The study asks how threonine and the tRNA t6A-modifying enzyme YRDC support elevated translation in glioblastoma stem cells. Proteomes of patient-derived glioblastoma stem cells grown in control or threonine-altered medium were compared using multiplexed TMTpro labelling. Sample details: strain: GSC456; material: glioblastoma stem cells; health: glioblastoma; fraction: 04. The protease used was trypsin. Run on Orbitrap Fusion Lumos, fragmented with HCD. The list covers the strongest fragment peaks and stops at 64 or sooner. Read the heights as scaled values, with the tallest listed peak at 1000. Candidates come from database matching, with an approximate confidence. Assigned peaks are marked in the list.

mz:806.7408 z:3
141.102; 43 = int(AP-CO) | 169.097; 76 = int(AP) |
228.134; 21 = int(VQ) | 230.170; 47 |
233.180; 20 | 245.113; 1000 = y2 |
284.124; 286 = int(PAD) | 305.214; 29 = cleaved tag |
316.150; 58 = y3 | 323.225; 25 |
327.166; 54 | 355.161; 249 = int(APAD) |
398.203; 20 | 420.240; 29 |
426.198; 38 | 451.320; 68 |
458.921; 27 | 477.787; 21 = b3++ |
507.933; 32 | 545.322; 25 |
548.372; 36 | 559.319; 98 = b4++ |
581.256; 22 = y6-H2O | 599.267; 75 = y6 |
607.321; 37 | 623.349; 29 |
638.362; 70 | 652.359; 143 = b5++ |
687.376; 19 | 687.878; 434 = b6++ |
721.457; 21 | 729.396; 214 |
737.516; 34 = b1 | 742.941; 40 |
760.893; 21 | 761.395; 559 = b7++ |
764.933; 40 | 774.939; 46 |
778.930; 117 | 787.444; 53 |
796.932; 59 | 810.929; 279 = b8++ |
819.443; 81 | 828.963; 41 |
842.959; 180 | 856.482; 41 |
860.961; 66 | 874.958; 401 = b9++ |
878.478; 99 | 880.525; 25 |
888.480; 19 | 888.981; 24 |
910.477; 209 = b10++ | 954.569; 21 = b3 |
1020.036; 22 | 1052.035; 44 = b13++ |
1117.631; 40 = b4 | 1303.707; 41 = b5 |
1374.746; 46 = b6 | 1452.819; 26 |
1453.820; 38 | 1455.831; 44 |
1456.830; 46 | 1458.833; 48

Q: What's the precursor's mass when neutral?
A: The expression (m/z − 1.00728) × 3 evaluates to 2417.201 Da.

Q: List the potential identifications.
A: [+304.2071]-K[+304.2071]GC[+57.0215]YWAM[+15.9949]VQAPADAPE (99%)

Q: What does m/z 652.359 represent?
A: Ion: b5++. m/z: 652.359. Corresponds to the first 5 residues (KGCYW), charge 2+.

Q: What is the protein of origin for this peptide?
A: Antigen peptide transporter 1 (TAP1, Q03518), residues 733 to 748.

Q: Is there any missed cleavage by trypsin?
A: The enzyme failed to cut after K1, giving a count of 1.

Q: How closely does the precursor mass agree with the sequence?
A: The deviation from the calculated m/z of 806.7408 is 0.0 ppm.